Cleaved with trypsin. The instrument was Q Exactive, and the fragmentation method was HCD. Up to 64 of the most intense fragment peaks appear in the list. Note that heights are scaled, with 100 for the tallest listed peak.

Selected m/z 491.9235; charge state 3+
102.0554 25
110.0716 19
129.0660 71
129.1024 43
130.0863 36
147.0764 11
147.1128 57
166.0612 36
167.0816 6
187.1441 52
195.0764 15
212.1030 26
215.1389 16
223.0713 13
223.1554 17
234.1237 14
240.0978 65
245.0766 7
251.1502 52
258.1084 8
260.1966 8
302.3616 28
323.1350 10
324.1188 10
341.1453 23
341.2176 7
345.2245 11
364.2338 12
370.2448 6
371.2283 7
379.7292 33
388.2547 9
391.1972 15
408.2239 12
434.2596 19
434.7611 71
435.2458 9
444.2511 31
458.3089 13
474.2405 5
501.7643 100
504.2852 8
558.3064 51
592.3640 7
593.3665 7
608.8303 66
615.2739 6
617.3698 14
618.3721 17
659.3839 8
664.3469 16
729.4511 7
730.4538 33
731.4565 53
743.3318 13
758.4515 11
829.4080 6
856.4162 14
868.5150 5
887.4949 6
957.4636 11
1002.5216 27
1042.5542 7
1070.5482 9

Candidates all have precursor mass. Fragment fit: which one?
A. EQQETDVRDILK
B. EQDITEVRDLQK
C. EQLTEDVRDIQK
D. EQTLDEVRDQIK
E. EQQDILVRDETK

Answer: D
Looking at matched b and y ions, we get 5 for A, 9 for B, 9 for C, 13 for D and 3 for E.

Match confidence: 99%
Assigned peaks: 147.1128 -> y1, 260.1966 -> y2, 388.2547 -> y3, 659.3839 -> y5, 758.4515 -> y6, 379.7292 -> y6^2, 887.4949 -> y7, 444.2511 -> y7^2, 1002.5216 -> y8, 501.7643 -> y8^2, 558.3064 -> y9^2, 608.8303 -> y10^2, 258.1084 -> b2, 129.1024 -> y1-H2O, 130.0863 -> y1-NH3, 370.2448 -> y3-H2O, 371.2283 -> y3-NH3, 435.2458 -> y7-H2O^2, 664.3469 -> y11-NH3^2, 240.0978 -> b2-H2O, 341.1453 -> b3-H2O, 102.0554 -> a1, 187.1441 -> int(TL-CO), 215.1389 -> int(TL), 245.0766 -> int(DE)